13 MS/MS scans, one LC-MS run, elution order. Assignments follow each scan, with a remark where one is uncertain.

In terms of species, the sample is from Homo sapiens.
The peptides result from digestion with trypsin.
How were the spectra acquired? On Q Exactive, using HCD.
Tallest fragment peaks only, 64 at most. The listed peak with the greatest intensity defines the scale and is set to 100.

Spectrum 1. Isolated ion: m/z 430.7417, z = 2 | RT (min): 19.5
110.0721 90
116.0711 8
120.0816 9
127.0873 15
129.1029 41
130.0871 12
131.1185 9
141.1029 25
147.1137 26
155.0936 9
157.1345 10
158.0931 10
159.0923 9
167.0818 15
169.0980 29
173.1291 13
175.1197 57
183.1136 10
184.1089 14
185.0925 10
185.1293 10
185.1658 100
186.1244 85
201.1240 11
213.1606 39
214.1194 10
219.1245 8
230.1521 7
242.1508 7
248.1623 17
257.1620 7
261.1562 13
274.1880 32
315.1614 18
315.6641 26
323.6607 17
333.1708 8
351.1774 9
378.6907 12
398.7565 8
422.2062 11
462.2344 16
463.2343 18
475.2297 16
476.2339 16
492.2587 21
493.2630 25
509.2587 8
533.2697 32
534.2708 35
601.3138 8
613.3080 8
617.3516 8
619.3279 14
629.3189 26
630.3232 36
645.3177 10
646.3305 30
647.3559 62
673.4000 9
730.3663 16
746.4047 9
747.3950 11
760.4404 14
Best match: LQEEITK, probability 0.55
Marked peaks: 147.1137 -> y1, 248.1623 -> y2, 619.3279 -> y5, 747.3950 -> y6, 242.1508 -> b2, 129.1029 -> y1-H2O, 130.0871 -> y1-NH3, 230.1521 -> y2-H2O, 601.3138 -> y5-H2O, 730.3663 -> y6-NH3

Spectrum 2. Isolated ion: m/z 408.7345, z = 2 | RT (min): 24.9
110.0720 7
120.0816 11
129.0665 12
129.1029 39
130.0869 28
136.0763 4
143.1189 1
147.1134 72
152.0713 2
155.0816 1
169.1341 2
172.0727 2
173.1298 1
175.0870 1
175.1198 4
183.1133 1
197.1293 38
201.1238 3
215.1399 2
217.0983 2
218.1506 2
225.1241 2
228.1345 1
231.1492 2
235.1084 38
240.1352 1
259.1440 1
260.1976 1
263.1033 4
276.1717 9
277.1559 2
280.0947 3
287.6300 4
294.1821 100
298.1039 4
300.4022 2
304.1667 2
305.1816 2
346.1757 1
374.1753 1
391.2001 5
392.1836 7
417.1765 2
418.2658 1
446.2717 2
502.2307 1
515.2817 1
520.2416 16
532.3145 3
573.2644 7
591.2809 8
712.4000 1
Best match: NGLNLSAK, probability 0.99
Calculated monoisotopic mass: 815.4501 Da
Intensity explained: 33%
From protein: Phosphoenolpyruvate carboxykinase, cytosolic [GTP] (PCK1, P35558)
Residues: 7-14
Marked peaks: 147.1134 -> y1, 218.1506 -> y2, 305.1816 -> y3, 418.2658 -> y4, 532.3145 -> y5, 172.0727 -> b2, 129.1029 -> y1-H2O, 130.0869 -> y1-NH3, 201.1238 -> y2-NH3, 515.2817 -> y5-NH3

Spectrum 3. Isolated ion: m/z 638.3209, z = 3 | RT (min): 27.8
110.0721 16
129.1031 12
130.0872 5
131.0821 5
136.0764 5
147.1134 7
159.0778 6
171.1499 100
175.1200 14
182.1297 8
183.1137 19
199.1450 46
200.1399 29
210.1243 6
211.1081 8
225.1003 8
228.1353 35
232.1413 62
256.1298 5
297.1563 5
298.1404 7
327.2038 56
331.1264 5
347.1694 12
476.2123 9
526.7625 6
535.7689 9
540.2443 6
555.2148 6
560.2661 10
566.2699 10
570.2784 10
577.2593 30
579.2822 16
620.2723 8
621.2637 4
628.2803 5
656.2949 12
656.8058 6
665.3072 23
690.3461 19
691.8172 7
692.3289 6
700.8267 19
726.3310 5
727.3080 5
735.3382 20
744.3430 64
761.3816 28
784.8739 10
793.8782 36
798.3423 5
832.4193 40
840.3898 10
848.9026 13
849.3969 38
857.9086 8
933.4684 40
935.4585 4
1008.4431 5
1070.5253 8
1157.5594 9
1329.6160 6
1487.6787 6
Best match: no reliable match

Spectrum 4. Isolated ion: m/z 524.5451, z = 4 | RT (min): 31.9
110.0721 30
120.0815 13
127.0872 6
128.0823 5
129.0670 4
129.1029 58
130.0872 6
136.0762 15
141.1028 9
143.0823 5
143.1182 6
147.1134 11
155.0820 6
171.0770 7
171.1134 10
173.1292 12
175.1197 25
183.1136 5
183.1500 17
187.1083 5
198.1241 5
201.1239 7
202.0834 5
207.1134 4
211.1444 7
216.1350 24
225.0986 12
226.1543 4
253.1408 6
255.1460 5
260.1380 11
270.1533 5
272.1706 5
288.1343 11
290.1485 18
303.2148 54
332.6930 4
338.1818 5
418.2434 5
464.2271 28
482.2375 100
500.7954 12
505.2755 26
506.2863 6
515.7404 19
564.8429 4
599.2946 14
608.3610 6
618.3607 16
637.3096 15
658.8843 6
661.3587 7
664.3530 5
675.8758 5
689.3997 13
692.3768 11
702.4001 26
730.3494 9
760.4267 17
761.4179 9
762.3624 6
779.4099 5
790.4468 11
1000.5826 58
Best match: HSISGPISTSKPLTALSDKR, probability 0.99
Calculated monoisotopic mass: 2094.1433 Da
Intensity explained: 64%
From protein: Cytospin-A (SPECC1L, Q69YQ0)
Residues: 886-905
Marked peaks: 175.1197 -> y1, 303.2148 -> y2, 418.2434 -> y3, 505.2755 -> y4, 253.1408 -> y4 2+, 618.3607 -> y5, 689.3997 -> y6, 790.4468 -> y7, 1000.5826 -> y9, 500.7954 -> y9 2+, 564.8429 -> y10 2+, 608.3610 -> y11 2+, 658.8843 -> y12 2+, 702.4001 -> y13 2+, 225.0986 -> b2, 338.1818 -> b3, 482.2375 -> b5, 290.1485 -> b6 2+, 692.3768 -> b7, 779.4099 -> b8, 464.2271 -> b5-H2O, 127.0872 -> internal-GP-CO, 155.0820 -> internal-GP, 173.1292 -> internal-SI-CO, 183.1136 -> internal-SI-H2O, 183.1500 -> internal-PI-CO, 198.1241 -> internal-SK-H2O, 201.1239 -> internal-SI, 211.1444 -> internal-PI, 216.1350 -> internal-SK, 226.1543 -> internal-KP, 110.0721 -> Imm-H

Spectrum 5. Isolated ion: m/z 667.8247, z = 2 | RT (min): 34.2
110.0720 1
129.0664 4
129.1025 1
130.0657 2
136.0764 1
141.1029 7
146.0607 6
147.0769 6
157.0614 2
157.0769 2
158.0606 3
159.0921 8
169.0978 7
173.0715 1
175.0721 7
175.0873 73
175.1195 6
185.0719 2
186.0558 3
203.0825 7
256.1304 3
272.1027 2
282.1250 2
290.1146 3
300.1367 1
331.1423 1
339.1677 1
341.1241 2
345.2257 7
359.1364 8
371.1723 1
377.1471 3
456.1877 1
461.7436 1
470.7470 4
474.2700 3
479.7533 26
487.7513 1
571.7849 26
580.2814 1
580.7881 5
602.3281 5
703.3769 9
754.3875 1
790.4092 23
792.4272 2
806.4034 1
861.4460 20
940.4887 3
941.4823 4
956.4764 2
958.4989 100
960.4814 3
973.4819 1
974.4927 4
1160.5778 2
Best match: SSW(+15.99)PASTQEGLR, probability 0.75
Marked peaks: 175.1195 -> y1, 345.2257 -> y3, 474.2700 -> y4, 602.3281 -> y5, 703.3769 -> y6, 790.4092 -> y7, 861.4460 -> y8, 958.4989 -> y9, 479.7533 -> y9 2+, 1160.5778 -> y10, 580.7881 -> y10 2+, 175.0721 -> b2, 377.1471 -> b3, 940.4887 -> y9-H2O, 470.7470 -> y9-H2O 2+, 571.7849 -> y10-H2O 2+, 157.0614 -> b2-H2O, 359.1364 -> b3-H2O, 456.1877 -> b4-H2O, 147.0769 -> a2, 141.1029 -> internal-PA-CO, 169.0978 -> internal-PA, 256.1304 -> internal-PAS, 272.1027 -> internal-SW(+15.99)-H2O, 290.1146 -> internal-SW(+15.99), 300.1367 -> internal-W(+15.99)P, 371.1723 -> internal-W(+15.99)PA, 159.0921 -> Imm-W

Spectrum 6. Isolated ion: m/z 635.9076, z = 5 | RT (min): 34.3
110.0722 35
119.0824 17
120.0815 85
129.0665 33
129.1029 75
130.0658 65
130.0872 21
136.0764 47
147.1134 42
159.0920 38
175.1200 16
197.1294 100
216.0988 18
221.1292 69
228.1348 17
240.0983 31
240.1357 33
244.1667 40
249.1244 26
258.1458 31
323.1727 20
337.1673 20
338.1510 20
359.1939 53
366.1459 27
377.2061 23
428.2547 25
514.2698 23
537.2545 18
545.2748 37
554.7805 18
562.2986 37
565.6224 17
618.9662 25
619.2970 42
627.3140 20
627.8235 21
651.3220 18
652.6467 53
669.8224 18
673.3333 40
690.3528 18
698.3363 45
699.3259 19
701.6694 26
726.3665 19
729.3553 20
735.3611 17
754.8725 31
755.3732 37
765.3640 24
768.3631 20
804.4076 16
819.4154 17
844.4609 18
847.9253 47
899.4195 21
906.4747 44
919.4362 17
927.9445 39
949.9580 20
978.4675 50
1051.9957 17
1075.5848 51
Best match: KETWQQGNTFTC(+57.02)SVLHEGLH(+57.02)NHHTEK, probability 0.35; KETWQQGNTFTC(+57.02)SVLH(+57.02)EGLHNHHTEK, probability 0.25; KETWQQGNTFTC(+57.02)SVLHE(+57.02)GLHNHHTEK, probability 0.10
Positional isomers that this scan does not fully resolve.
Marked peaks (first sequence): 147.1134 -> y1, 377.2061 -> y3, 514.2698 -> y4, 651.3220 -> y5, 765.3640 -> y6, 698.3363 -> y11 2+, 754.8725 -> y12 2+, 804.4076 -> y13 2+, 847.9253 -> y14 2+, 565.6224 -> y14 3+, 927.9445 -> y15 2+, 618.9662 -> y15 3+, 978.4675 -> y16 2+, 652.6467 -> y16 3+, 1051.9957 -> y17 2+, 701.6694 -> y17 3+, 735.3611 -> y18 3+, 258.1458 -> b2, 359.1939 -> b3, 545.2748 -> b4, 673.3333 -> b5, 337.1673 -> b5 2+, 537.2545 -> b9 2+, 129.1029 -> y1-H2O, 130.0872 -> y1-NH3, 130.0658 -> y2-NH3 2+, 249.1244 -> y4-NH3 2+, 919.4362 -> y15-NH3 2+, 240.1357 -> b2-H2O, 216.0988 -> internal-NT, 110.0722 -> Imm-H, 120.0815 -> Imm-F, 159.0920 -> Imm-W, 619.2970 -> y15 3+ isotope, 755.3732 -> y12 2+ isotope

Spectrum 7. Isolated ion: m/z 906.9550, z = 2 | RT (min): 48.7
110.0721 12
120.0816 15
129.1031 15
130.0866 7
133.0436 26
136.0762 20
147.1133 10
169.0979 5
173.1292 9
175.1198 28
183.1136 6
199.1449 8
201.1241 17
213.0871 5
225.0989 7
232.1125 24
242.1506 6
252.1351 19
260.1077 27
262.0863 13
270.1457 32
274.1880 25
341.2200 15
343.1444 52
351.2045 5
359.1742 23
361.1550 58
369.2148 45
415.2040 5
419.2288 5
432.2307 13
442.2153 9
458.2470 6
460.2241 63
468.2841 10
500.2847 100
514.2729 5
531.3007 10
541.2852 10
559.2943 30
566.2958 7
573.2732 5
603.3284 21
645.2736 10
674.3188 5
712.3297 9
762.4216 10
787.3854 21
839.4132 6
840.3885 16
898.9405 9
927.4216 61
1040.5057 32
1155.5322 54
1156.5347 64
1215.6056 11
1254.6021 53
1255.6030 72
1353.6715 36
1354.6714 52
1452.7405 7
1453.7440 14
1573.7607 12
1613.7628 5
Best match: VTC(+57.02)VVVDISQN(-17.03)DPEVR, probability 0.35; VTC(+57.02)VVVDISQ(-17.03)NDPEVR, probability 0.05
Positional isomers that this scan does not fully resolve.
Marked peaks (first sequence): 175.1198 -> y1, 274.1880 -> y2, 500.2847 -> y4, 712.3297 -> y6, 840.3885 -> y7, 927.4216 -> y8, 1040.5057 -> y9, 1155.5322 -> y10, 1254.6021 -> y11, 1353.6715 -> y12, 1452.7405 -> y13, 201.1241 -> b2, 361.1550 -> b3, 460.2241 -> b4, 559.2943 -> b5, 183.1136 -> b2-H2O, 343.1444 -> b3-H2O, 442.2153 -> b4-H2O, 541.2852 -> b5-H2O, 173.1292 -> a2, 432.2307 -> a4, 531.3007 -> a5, 199.1449 -> internal-VV, 213.0871 -> internal-DP, 232.1125 -> internal-C(+57.02)V-CO, 260.1077 -> internal-C(+57.02)V, 262.0863 -> internal-TC(+57.02), 359.1742 -> internal-C(+57.02)VV, 458.2470 -> internal-C(+57.02)VVV, 133.0436 -> Imm-C(cam), 1156.5347 -> y10 isotope, 1255.6030 -> y11 isotope, 1354.6714 -> y12 isotope

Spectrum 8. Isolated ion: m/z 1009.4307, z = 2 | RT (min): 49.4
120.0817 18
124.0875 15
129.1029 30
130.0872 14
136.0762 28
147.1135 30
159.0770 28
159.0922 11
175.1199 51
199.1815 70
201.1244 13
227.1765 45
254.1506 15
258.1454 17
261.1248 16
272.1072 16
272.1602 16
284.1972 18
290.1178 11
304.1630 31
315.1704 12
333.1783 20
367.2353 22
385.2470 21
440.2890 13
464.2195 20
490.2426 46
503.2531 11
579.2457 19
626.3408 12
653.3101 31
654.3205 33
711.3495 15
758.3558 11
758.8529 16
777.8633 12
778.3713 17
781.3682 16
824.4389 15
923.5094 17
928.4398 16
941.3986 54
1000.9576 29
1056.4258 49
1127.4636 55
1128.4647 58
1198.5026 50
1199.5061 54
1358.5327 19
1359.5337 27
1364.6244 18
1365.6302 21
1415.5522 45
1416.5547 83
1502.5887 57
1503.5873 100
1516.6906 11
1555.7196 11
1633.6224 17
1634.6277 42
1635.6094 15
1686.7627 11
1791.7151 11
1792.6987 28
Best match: LLGTMSGC(+57.02)AADC(+57.02)QYWER, probability 0.90
Calculated monoisotopic mass: 2016.8492 Da
Intensity explained: 61%
From protein: Proteasome subunit beta type-8 (PSMB8, P28062)
Residues: 113-129
Marked peaks: 175.1199 -> y1, 304.1630 -> y2, 490.2426 -> y3, 653.3101 -> y4, 781.3682 -> y5, 941.3986 -> y6, 1056.4258 -> y7, 1127.4636 -> y8, 1198.5026 -> y9, 1358.5327 -> y10, 1415.5522 -> y11, 1502.5887 -> y12, 1633.6224 -> y13, 227.1765 -> b2, 284.1972 -> b3, 385.2470 -> b4, 367.2353 -> b4-H2O, 199.1815 -> a2, 159.0770 -> internal-GT, 254.1506 -> internal-LGT-H2O, 272.1072 -> internal-GTM-H2O, 272.1602 -> internal-LGT, 290.1178 -> internal-GTM, 136.0762 -> Imm-Y, 159.0922 -> Imm-W, 1128.4647 -> y8 isotope, 1199.5061 -> y9 isotope, 1359.5337 -> y10 isotope, 1503.5873 -> y12 isotope

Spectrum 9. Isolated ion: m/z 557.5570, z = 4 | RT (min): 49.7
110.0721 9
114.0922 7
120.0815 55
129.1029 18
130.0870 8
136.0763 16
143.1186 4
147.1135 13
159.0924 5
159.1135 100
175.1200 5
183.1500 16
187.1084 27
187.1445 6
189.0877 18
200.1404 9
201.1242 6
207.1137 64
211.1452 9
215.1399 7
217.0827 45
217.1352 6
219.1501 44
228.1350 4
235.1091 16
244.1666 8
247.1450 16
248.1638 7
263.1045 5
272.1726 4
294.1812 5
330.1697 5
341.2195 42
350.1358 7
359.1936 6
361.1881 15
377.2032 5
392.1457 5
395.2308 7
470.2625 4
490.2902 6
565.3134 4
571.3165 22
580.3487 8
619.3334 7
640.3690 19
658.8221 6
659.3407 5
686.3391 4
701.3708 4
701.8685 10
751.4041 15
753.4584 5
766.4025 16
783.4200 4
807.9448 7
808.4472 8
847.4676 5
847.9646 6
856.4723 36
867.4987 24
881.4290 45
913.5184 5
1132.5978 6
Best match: SVSELPIVHRDWLN(+0.98)GKTFK, probability 0.90
Calculated monoisotopic mass: 2226.1797 Da
Intensity explained: 40%
Marked peaks: 147.1135 -> y1, 294.1812 -> y2, 395.2308 -> y3, 580.3487 -> y5, 701.8685 -> y11 2+, 751.4041 -> y12 2+, 807.9448 -> y13 2+, 856.4723 -> y14 2+, 571.3165 -> y14 3+, 187.1084 -> b2, 129.1029 -> y1-H2O, 130.0870 -> y1-NH3, 847.4676 -> y14-H2O 2+, 847.9646 -> y14-NH3 2+, 701.3708 -> b12-H2O 2+, 159.1135 -> a2, 330.1697 -> internal-SEL, 110.0721 -> Imm-H, 120.0815 -> Imm-F, 159.0924 -> Imm-W, 808.4472 -> y13 2+ isotope

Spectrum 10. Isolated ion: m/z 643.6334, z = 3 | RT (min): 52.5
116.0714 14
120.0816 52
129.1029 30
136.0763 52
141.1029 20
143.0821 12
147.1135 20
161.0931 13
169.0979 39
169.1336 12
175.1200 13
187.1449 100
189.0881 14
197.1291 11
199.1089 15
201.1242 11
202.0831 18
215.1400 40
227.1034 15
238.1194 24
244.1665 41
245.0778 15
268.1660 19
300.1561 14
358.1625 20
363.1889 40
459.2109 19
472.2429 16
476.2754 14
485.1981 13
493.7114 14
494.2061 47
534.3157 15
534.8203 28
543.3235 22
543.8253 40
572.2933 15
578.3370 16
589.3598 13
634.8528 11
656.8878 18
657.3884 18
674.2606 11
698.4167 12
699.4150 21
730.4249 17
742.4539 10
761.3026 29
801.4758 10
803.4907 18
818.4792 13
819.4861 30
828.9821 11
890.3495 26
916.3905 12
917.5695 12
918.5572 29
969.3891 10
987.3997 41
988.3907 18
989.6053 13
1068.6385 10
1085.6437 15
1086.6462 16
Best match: TLEDILADAPESQN(-17.03)NC(+57.02)R, probability 0.30; TLEDILADAPESQNN(-17.03)C(+57.02)R, probability 0.30; TLEDILADAPESQ(-17.03)NNC(+57.02)R, probability 0.15
Positional isomers that this scan does not fully resolve.
Marked peaks (first sequence): 175.1200 -> y1, 761.3026 -> y6, 890.3495 -> y7, 987.3997 -> y8, 494.2061 -> y8 2+, 215.1400 -> b2, 459.2109 -> b4, 572.2933 -> b5, 969.3891 -> y8-H2O, 485.1981 -> y8-H2O 2+, 197.1291 -> b2-H2O, 187.1449 -> a2, 300.1561 -> internal-LAD, 358.1625 -> internal-LED

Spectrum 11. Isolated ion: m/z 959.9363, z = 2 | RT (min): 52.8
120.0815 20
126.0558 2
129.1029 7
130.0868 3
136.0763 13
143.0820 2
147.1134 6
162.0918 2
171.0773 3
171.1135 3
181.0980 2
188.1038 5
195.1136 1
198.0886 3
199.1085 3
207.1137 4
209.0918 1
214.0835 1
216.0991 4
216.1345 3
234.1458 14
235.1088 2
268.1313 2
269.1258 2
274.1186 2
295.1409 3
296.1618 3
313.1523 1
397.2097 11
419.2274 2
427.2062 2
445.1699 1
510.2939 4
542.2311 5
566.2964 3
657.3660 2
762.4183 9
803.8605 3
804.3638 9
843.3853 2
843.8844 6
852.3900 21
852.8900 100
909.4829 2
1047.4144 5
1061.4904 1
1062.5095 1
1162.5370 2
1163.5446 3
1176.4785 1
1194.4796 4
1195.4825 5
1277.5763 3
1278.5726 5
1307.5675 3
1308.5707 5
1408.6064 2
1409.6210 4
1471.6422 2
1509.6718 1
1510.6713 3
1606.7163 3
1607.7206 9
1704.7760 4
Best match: NTPPTMDTDGS(-18.01)YFLYSK, probability 0.40; NTPPTMDTD(-18.01)GSYFLYSK, probability 0.40; NTPPTMDT(-18.01)DGSYFLYSK, probability 0.05
Positional isomers that this scan does not fully resolve.
Marked peaks (first sequence): 147.1134 -> y1, 234.1458 -> y2, 397.2097 -> y3, 510.2939 -> y4, 657.3660 -> y5, 1061.4904 -> y9, 1162.5370 -> y10, 1277.5763 -> y11, 1408.6064 -> y12, 1509.6718 -> y13, 1606.7163 -> y14, 803.8605 -> y14 2+, 852.3900 -> y15 2+, 216.0991 -> b2, 313.1523 -> b3, 129.1029 -> y1-H2O, 130.0868 -> y1-NH3, 216.1345 -> y2-H2O, 843.3853 -> y15-H2O 2+, 843.8844 -> y15-NH3 2+, 198.0886 -> b2-H2O, 295.1409 -> b3-H2O, 188.1038 -> a2, 296.1618 -> internal-TPP, 427.2062 -> internal-PPTM, 542.2311 -> internal-PPTMD, 120.0815 -> Imm-F, 136.0763 -> Imm-Y, 1163.5446 -> y10 isotope, 1409.6210 -> y12 isotope

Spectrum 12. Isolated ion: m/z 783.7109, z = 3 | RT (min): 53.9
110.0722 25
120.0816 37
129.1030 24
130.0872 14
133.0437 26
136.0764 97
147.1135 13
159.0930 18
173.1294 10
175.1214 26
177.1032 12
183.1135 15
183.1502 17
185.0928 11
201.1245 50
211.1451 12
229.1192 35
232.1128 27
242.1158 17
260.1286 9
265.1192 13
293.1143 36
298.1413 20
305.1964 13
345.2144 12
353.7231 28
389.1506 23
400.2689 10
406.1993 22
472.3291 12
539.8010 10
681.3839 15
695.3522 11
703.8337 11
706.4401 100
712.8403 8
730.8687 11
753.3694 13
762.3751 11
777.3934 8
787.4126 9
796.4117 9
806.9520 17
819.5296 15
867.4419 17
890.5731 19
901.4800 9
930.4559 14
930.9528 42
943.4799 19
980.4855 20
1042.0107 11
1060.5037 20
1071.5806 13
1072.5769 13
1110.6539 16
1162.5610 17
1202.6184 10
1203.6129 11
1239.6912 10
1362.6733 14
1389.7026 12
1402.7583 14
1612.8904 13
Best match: VEC(+57.02)VGDDIAWMKFDAQGHLR picked at isotope +2, probability 0.90
Calculated monoisotopic mass: 2346.0885 Da
Intensity explained: 31%
From protein: Phosphoenolpyruvate carboxykinase, cytosolic [GTP] (PCK1, P35558)
Residues: 305-324
Marked peaks: 175.1214 -> y1, 681.3839 -> y6, 796.4117 -> y7, 943.4799 -> y8, 1071.5806 -> y9, 1202.6184 -> y10, 930.4559 -> y16 2+, 229.1192 -> b2, 389.1506 -> b3, 201.1245 -> a2, 110.0722 -> Imm-H, 120.0816 -> Imm-F, 133.0437 -> Imm-C(cam), 159.0930 -> Imm-W, 930.9528 -> y16 2+ isotope, 1072.5769 -> y9 isotope, 1203.6129 -> y10 isotope

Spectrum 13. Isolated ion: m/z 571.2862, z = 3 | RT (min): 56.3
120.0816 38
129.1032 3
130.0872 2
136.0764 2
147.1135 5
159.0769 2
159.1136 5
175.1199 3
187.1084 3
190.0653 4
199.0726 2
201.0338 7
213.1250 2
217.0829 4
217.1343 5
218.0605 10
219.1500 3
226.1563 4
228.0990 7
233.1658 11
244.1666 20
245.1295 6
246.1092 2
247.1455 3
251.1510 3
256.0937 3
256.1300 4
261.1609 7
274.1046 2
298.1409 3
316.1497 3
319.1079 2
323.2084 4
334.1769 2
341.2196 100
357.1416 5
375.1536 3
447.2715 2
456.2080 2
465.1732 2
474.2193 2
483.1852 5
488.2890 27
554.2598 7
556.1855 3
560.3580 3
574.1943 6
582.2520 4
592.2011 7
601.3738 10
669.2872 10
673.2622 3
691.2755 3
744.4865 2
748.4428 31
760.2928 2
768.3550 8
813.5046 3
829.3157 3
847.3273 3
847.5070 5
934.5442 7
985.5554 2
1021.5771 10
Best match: GC(+57.02)TGSEVSSVFIFPPK, probability 0.99
Calculated monoisotopic mass: 1710.8287 Da
Intensity explained: 82%
Marked peaks: 147.1135 -> y1, 244.1666 -> y2, 341.2196 -> y3, 488.2890 -> y4, 601.3738 -> y5, 748.4428 -> y6, 847.5070 -> y7, 934.5442 -> y8, 1021.5771 -> y9, 218.0605 -> b2, 319.1079 -> b3, 592.2011 -> b6, 691.2755 -> b7, 129.1032 -> y1-H2O, 130.0872 -> y1-NH3, 226.1563 -> y2-H2O, 323.2084 -> y3-H2O, 574.1943 -> b6-H2O, 673.2622 -> b7-H2O, 760.2928 -> b8-H2O, 847.3273 -> b9-H2O, 190.0653 -> a2, 159.0769 -> internal-TG, 159.1136 -> internal-VS-CO, 187.1084 -> internal-VS, 199.0726 -> internal-SE-H2O, 217.0829 -> internal-SE, 217.1343 -> internal-FP-CO, 219.1500 -> internal-VF-CO, 228.0990 -> internal-TGS-H2O, 233.1658 -> internal-FI-CO, 245.1295 -> internal-FP, 246.1092 -> internal-TGS, 247.1455 -> internal-VF, 256.0937 -> internal-GSE-H2O, 261.1609 -> internal-FI, 274.1046 -> internal-GSE, 298.1409 -> internal-SEV-H2O, 316.1497 -> internal-SEV, 334.1769 -> internal-SVF, 375.1536 -> internal-TGSE, 120.0816 -> Imm-F